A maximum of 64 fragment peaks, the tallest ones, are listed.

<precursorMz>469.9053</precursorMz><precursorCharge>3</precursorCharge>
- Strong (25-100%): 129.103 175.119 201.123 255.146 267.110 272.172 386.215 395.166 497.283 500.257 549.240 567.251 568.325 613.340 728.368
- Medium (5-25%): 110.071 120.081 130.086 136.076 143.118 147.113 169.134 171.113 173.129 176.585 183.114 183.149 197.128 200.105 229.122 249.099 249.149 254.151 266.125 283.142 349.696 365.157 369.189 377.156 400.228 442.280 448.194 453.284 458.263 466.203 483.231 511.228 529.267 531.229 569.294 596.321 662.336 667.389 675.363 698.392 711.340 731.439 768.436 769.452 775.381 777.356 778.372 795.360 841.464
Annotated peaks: [(175.12, "y1"), (272.17, "y2"), (386.22, "y3"), (500.26, "y4"), (613.34, "y5"), (728.37, "y6"), (267.11, "b2"), (395.17, "b3"), (466.20, "b4"), (567.25, "b5"), (795.36, "b7"), (255.15, "y2-NH3"), (369.19, "y3-NH3"), (483.23, "y4-NH3"), (596.32, "y5-NH3"), (711.34, "y6-NH3"), (249.10, "b2-H2O"), (377.16, "b3-H2O"), (448.19, "b4-H2O"), (549.24, "b5-H2O"), (777.36, "b7-H2O"), (266.13, "int(HQ)"), (110.07, "imm(H)")]
Suggested sequence: EHQATLDINNPR, almost certain
Precursor error: +2.7 ppm
Intensity explained: 56%
Measured neutral mass: 1406.694 Da

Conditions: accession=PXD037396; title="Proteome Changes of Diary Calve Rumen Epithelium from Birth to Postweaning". Source organism: Bos taurus. enzyme=trypsin. MS2 spectra: HCD, acquired on Q Exactive HF.